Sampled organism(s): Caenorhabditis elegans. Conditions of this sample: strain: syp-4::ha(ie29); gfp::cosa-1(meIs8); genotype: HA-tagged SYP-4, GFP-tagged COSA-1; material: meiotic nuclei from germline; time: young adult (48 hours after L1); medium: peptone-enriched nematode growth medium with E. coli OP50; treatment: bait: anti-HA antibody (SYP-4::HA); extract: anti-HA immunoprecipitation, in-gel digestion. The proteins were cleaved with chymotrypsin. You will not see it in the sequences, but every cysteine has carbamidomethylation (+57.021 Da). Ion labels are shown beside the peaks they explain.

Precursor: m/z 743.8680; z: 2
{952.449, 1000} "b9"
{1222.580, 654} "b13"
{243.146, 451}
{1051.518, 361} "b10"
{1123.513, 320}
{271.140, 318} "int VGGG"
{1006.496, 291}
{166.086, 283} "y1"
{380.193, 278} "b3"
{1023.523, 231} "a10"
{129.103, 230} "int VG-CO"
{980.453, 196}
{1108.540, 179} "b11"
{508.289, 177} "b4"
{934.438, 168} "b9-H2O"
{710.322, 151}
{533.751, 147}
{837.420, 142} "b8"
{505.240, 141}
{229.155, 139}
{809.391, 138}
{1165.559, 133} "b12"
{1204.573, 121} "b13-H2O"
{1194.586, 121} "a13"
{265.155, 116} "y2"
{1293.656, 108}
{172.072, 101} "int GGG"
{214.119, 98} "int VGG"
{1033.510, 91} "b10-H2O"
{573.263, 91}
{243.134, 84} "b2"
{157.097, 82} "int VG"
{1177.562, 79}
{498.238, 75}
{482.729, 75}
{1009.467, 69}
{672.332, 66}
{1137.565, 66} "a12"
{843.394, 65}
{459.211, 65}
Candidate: LEHKGSANDVGGGVF (confident)
Molecular formula: C64H99N19O22; Monoisotopic mass: 1485.7212 Da; Explained intensity: 65%; Cleavages seen: 10 of 14